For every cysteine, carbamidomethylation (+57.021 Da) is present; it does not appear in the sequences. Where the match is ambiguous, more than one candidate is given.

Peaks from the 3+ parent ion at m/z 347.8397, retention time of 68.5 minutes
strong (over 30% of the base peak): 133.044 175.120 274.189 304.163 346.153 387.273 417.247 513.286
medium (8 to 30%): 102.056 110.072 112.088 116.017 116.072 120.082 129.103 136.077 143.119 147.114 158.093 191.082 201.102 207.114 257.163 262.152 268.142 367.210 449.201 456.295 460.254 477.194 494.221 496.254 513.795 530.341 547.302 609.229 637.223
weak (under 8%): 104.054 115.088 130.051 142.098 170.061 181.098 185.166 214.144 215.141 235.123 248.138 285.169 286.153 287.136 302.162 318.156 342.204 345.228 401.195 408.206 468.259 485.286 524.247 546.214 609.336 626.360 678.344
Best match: EPHMCLVR (99%)
Chemical formula: C43H72N14O12S2
Protein: WD repeat-containing protein 43 (WDR43, Q15061)
Species: Homo sapiens
Precursor neutral mass: 1040.497 Da
Marked peaks:
- 274.189: y2
- 175.120: y1
- 346.153: b3-18
- 387.273: y3
- 133.044: C(cam) immonium
- 477.194: b4-18
- 110.072: H immonium
- 637.223: b5-18
- 158.093: y1-17
- 102.056: a1
- 112.088: R-17 immonium
- 547.302: y4
- 257.163: y2-17
- 678.344: y5
- 104.054: M immonium
- 408.206: y6(2+)

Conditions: The biological source of the sample is Homo sapiens. Conditions of this sample: material: cell line; clinical group: cervical cancer; strain: ME180. The proteins underwent trypsin digestion. Frag. method: HCD.